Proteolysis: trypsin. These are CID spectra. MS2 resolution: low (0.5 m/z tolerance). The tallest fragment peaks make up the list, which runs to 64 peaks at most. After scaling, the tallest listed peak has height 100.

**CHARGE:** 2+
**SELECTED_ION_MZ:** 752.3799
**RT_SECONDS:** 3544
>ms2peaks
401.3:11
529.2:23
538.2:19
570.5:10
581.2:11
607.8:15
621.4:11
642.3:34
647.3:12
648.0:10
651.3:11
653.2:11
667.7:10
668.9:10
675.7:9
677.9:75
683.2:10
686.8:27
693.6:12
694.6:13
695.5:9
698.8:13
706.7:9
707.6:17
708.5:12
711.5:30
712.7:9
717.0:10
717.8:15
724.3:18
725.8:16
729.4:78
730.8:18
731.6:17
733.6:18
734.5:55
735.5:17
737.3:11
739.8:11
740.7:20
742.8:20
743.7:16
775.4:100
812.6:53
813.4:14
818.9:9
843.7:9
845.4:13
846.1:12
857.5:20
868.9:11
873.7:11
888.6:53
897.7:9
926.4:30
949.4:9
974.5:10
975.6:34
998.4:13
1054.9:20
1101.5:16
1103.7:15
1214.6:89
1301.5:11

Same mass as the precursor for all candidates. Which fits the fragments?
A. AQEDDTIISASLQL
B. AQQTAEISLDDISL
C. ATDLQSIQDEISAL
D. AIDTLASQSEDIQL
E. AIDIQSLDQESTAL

Best fit: C

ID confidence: 99%
Peak annotations: 775.4 = y7, 1214.6 = b11, 729.4 = b7, 888.6 = y8, 975.6 = y9, 711.5 = b7-18, 529.2 = b5, 857.5 = b8, 1101.5 = b10, 1103.7 = y10, 647.3 = y6, 401.3 = b4, 712.7 = b7-18 iso1